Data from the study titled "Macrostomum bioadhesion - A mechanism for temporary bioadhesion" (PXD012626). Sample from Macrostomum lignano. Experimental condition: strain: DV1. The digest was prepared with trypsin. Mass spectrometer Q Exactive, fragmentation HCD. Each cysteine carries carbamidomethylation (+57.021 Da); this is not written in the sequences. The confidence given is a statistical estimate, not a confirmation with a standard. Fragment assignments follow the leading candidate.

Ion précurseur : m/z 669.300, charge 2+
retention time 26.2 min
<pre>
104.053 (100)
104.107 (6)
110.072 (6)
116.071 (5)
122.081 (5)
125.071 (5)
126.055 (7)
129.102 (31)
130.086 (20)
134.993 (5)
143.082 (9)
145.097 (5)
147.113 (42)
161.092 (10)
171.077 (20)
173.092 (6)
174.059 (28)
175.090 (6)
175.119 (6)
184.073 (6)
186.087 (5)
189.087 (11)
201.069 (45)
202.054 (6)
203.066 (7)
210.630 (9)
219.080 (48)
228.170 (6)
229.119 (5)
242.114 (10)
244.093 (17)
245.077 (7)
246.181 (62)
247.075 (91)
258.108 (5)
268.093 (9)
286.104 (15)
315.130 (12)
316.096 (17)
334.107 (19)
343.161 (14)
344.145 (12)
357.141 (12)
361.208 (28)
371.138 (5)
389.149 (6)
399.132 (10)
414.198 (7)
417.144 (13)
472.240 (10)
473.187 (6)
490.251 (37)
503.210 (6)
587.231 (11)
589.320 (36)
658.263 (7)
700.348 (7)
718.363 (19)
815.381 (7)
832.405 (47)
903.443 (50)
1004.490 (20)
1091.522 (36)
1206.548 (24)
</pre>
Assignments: 147.113 [y1 +K], 246.181 [y2 +V], 361.208 [y3 +D], 490.251 [y4 +E], 589.320 [y5 +V], 718.363 [y6 +E], 832.405 [y7 +N], 903.443 [y8 +A], 1004.490 [y9 +T], 1091.522 [y10 +S], 1206.548 [y11 +D], 247.075 [b2 +MD], 334.107 [b3 +S], 129.102 [y1-H2O], 130.086 [y1-NH3], 228.170 [y2-H2O], 472.240 [y4-H2O], 700.348 [y6-H2O], 815.381 [y7-NH3], 316.096 [b3-H2O], 417.144 [b4-H2O], 219.080 [a2], 145.097 [TA-CO internal], 161.092 [ST-CO internal], 171.077 [ST-H2O internal], 173.092 [TA internal], 186.087 [AN internal], 189.087 [ST internal], 203.066 [DS internal], 229.119 [EV internal], 244.093 [NE internal], 245.077 [ED internal], 315.130 [ANE internal], 343.161 [NEV internal], 344.145 [VED internal], 414.198 [ANEV internal], 473.187 [EVED internal], 104.053 [imm M]
Proposed peptides:
  MDSTANEVEDVK (99%)
Mods: none | Formula: C53H88N14O24S | Calculated monoisotopic mass: 1336.5817 Da | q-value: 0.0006 | Measured neutral mass: 1336.585 Da